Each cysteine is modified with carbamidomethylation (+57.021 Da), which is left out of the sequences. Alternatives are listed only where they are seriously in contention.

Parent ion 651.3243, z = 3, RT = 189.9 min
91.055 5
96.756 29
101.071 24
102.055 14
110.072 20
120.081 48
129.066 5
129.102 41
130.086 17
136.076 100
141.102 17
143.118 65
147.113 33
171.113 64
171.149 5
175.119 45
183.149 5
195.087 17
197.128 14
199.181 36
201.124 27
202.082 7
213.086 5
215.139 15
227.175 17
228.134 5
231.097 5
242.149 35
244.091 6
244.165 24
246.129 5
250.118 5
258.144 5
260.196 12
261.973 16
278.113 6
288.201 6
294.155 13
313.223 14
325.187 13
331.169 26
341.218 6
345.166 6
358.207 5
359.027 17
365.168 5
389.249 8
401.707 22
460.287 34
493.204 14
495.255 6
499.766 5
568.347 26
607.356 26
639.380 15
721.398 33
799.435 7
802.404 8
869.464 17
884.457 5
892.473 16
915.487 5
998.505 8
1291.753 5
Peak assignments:
175.119,y1 +R
288.201,y2 +I
389.249,y3 +T
460.287,y4 +A
607.356,y5 +F
721.398,y6 +N
884.457,y7 +Y
998.505,y8 +N
171.113,b2 +LG
242.149,b3 +A
341.218,b4 +V
495.255,b6-NH3
143.118,a2
313.223,a4
129.066,int(GA)
197.128,int(TI-H2O)
215.139,int(TI)
228.134,int(GAV)
244.091,int(QD)
250.118,int(NY-CO)
278.113,int(NY)
101.071,imm(Q)
120.081,imm(F)
136.076,imm(Y)
Putative IDs:
1. LGAVGNAQQDNYNFATIR (0.99)
Modifications: none
Formula: C84H130N26O28
Theoretical neutral mass: 1950.9548 Da
Error: -1.9 ppm
Intensity explained: 50%
Cleavages seen: 11 of 17
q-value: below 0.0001
Measured neutral mass: 1950.951 Da
Likely interfering peptide: VAPEEHPVLLTEAPLNPK, charge 3, m/z 652.03; its peaks: y1 147.113, y2 244.165, y3 358.207, y5 568.347, y6 639.380, y12 1291.753

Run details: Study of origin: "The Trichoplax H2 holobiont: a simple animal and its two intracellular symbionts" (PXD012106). Sample source (organism): Trichoplax sp. H2. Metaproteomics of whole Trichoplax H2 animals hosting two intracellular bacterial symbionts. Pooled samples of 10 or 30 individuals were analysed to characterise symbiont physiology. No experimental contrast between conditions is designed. Experimental condition: material: whole animals. Enzymatic digestion was performed using trypsin. Setup: Q Exactive, HCD.